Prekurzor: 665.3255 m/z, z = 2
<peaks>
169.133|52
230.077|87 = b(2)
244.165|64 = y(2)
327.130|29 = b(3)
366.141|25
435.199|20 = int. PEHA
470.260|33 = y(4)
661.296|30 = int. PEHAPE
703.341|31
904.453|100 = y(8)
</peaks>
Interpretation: DNPVPEHAPEPK
Probability: 90%
Monoisotopic mass: 1328.6361 Da; Precursor error: +0.3 ppm; Explained intensity: 77%; Backbone bonds with an ion: 5 of 11; Protein match: Extracellular protein, putative (AFUA_6G10930, Q4WM72); Protein positions: 637-648; Order not fixed by the main ion series: D1-N2, P5-A8, P9-E10, P11-K12

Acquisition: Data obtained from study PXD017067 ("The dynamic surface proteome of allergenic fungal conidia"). Conditions of this sample: material: resting conidia. The enzyme used for digestion was trypsin. Analysis was carried out on Q Exactive.